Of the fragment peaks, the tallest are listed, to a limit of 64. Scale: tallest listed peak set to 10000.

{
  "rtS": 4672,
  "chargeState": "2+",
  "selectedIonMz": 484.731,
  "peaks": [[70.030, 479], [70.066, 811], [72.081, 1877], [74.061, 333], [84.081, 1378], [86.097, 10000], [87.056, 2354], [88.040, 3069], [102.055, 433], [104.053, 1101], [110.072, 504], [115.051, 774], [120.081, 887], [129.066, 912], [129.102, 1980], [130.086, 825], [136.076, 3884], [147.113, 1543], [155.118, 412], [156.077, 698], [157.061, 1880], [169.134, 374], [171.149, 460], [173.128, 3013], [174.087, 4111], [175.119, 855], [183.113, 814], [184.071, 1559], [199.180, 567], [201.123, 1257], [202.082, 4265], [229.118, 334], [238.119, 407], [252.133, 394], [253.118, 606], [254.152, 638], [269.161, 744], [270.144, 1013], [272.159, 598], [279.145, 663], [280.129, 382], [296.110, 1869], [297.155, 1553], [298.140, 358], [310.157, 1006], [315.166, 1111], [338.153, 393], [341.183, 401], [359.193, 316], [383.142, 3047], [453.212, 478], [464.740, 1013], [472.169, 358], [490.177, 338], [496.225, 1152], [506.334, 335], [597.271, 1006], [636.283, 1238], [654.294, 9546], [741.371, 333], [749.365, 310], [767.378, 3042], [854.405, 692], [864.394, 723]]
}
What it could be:
- NSIGTLSC(mmts)K (prob. 0.99)
Modifications: methylthio (MMTS) blocking on C8
Calculated mass: 967.4467 Da
Bond coverage: 8 of 8
Species: Saccharomyces cerevisiae
Measured neutral mass: 967.447 Da
Residues the ladder does not order: none
Fragment matches: 147.113 -> y1, 296.110 -> y2, 383.142 -> y3, 496.225 -> y4, 597.271 -> y5, 654.294 -> y6, 767.378 -> y7, 854.405 -> y8, 202.082 -> b2, 315.166 -> b3, 129.102 -> y1-H2O, 130.086 -> y1-NH3, 636.283 -> y6-H2O, 749.365 -> y7-H2O, 184.071 -> b2-H2O, 297.155 -> b3-H2O, 298.140 -> b3-NH3, 87.056 -> a1, 174.087 -> a2, 173.128 -> internal-SI-CO, 183.113 -> internal-SI-H2O, 201.123 -> internal-SI, 254.152 -> internal-IGT-H2O, 272.159 -> internal-IGT, 359.193 -> internal-SIGT, 74.061 -> imm T, 84.081 -> imm K-NH3, 86.097 -> imm L/I

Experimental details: The sample derives from Saccharomyces cerevisiae. Sample details: material: whole cell lysate, affinity pulldown eluate; medium: YPD; time: mid-exponential phase. Digestion: trypsin. MS instrument: Q Exactive.